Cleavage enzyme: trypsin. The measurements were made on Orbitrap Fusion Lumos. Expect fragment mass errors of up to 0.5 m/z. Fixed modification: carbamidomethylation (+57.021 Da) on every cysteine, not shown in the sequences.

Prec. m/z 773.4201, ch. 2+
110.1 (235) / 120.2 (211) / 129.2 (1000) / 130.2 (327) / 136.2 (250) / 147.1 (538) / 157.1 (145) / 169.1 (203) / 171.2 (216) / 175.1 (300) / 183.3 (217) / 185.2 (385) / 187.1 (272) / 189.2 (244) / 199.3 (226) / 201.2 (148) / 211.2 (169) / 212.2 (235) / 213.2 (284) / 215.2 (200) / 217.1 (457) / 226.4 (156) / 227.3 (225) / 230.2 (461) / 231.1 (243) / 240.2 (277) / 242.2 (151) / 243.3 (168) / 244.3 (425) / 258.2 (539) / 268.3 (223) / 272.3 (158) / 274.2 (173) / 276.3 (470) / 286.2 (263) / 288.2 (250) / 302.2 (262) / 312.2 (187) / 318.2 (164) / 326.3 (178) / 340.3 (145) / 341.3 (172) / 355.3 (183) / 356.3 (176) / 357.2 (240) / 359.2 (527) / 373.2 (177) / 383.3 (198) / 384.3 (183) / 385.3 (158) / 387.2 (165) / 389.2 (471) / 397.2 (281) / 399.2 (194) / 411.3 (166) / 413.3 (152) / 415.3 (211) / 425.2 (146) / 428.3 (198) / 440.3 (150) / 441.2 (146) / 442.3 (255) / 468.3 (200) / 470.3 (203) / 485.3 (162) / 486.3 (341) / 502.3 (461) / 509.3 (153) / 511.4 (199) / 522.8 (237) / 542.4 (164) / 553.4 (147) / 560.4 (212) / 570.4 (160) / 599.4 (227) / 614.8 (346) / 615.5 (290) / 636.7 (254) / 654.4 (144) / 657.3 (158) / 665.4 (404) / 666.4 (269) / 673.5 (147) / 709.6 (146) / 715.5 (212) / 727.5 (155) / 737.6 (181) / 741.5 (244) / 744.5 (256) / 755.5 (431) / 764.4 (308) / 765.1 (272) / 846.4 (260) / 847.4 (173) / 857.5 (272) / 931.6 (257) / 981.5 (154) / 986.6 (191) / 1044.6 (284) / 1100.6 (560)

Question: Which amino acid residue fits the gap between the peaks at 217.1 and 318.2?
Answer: The gap is 101.1, which matches threonine (T), residue mass 101.0.

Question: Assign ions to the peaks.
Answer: y1 at 147.1, y2 at 276.3, y3 at 389.2, y4 at 502.3, y5 at 615.5, y6 at 744.5, y7 at 857.5, y8 at 986.6, y9 at 1100.6, y10++ at 614.8, y11++ at 665.4, b2 at 217.1, b3 at 318.2, b5 at 560.4, b9 at 1044.6, y1-H2O at 129.2, y2-H2O at 258.2, y6-NH3 at 727.5, b4-H2O at 428.3, a2 at 189.2, parent-H2O++ at 764.4

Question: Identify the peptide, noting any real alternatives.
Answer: SETKNELEILLEK [99%]

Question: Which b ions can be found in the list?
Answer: b2, b3, b5 and b9.

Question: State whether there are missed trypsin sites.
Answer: Yes, 1; the enzyme did not cut after K4.